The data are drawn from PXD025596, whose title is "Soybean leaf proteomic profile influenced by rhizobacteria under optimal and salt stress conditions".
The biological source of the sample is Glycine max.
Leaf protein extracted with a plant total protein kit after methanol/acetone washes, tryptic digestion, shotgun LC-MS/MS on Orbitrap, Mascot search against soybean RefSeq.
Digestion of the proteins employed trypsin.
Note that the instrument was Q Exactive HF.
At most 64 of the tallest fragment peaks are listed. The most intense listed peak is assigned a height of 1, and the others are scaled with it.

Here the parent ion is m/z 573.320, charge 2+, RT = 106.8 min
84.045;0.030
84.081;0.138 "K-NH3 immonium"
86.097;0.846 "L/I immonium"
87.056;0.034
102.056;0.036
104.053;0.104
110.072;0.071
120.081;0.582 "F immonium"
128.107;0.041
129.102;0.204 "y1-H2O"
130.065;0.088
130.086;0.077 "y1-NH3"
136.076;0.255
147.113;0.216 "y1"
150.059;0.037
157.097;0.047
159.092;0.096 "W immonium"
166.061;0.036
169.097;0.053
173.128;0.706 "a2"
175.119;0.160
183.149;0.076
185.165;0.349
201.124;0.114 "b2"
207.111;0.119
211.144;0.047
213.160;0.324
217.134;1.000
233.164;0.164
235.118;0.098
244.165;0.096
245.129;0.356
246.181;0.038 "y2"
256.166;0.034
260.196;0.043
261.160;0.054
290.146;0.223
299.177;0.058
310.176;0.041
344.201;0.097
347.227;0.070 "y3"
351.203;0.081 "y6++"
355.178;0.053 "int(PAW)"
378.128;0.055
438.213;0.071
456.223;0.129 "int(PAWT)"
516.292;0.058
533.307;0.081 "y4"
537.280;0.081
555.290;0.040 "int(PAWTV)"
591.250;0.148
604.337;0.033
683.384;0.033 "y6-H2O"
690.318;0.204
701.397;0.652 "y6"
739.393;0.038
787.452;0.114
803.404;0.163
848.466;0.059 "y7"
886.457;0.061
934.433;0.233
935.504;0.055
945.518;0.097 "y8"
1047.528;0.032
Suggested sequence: SIPFPAWTVK (99%)
PTMs: none; Chemical formula: C57H84N12O13; Theoretical neutral mass: 1144.6281 Da; Intensity explained: 44%; Bond coverage: 7 of 9; Stretches of unproven order: S1-I2, P5-A6
Apparently also in the isolation window: VLMLVWDDR (2+), giving 175.119 y1, 213.160 b2, 290.146 y2, 344.201 b3, 591.250 y4, 690.318 y5, 803.404 y6, 1047.528 y8